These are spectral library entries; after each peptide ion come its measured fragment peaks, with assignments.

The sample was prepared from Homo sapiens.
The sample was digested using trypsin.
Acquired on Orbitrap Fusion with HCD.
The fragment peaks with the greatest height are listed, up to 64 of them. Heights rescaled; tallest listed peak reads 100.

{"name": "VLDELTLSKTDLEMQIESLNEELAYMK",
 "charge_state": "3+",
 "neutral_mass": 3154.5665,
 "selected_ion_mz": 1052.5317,
 "data": [[129.10,39,"y1-H2O"],[134.63,19],[136.08,16,"Imm-Y"],[147.11,35,"y1"],[149.07,20],[173.43,54],[185.16,49,"a2"],[197.13,23],[201.12,22,"internal LS"],[213.16,43,"b2"],[216.13,20],[229.12,33,"internal LD"],[243.13,25,"internal EL"],[244.09,23,"internal NE"],[260.11,52,"internal MQ"],[278.15,94,"y2"],[288.01,23],[328.19,43,"b3"],[358.16,63,"internal LDE"],[441.21,89,"y3"],[443.21,25,"internal EELA"],[457.23,28,"b4"],[459.21,37,"internal DELT"],[512.26,64,"y4"],[570.32,38,"b5"],[572.30,29],[625.34,38,"y5"],[648.66,35],[653.35,45,"b6-H2O"],[729.39,39,"b13 2+"],[729.89,45,"b13 2+ 13C"],[766.44,40,"b7-H2O"],[787.42,35],[795.42,26],[859.43,36],[883.42,33,"y7"],[933.45,33],[997.46,72,"y8"],[1014.49,33],[1110.57,42,"y9"],[1189.65,80],[1197.58,98,"y10"],[1245.59,35],[1326.63,100,"y11"],[1439.72,43,"y12"],[1440.71,69,"y12 13C"],[1458.76,49]]}
Confidence: confident